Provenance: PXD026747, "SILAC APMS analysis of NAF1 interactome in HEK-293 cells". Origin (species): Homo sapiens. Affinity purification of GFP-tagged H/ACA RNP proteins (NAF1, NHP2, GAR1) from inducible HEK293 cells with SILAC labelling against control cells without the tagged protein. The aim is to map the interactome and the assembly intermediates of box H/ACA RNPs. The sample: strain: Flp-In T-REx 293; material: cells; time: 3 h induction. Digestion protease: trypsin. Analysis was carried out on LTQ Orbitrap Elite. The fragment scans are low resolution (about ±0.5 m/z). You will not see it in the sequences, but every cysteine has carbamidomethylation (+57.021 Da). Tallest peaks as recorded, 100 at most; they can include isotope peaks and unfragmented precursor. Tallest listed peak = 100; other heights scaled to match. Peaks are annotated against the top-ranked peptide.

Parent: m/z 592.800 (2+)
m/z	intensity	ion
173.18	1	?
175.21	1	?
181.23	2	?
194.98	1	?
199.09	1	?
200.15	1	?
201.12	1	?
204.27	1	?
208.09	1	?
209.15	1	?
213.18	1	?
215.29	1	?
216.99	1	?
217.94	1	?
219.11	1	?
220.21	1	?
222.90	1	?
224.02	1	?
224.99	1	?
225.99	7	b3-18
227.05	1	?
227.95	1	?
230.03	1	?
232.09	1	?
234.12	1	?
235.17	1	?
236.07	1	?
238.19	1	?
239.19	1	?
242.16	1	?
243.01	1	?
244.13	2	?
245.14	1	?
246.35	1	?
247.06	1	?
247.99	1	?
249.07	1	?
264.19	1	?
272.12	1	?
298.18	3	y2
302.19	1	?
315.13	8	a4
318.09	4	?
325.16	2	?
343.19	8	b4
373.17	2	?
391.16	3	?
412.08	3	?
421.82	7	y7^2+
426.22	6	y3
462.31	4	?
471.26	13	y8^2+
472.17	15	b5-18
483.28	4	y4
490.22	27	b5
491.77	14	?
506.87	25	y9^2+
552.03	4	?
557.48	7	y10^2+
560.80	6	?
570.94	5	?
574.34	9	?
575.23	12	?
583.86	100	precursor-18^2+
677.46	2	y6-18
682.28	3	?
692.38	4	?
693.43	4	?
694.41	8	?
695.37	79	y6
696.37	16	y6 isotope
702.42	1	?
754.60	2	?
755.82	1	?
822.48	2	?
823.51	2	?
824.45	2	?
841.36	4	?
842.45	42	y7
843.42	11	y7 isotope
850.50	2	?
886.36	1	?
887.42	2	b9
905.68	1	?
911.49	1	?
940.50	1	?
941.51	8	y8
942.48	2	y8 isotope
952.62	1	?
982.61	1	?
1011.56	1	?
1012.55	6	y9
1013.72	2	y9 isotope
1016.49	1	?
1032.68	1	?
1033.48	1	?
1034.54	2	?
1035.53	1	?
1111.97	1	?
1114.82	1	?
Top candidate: ATAVM[Oxidation]PDGQFK[Label:2H(4)]
Assignment confidence: firm
PTMs: oxidation on M5 and a SILAC label on K11 | Molecular formula: C51H77[2H]4N13O17S | Matched intensity: 75% | Bond coverage: 8 of 10 | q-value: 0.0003 | Protein match: Peroxiredoxin-1 (PRDX1, Q06830) | Residues the ladder does not order: P6-D7, F10-K11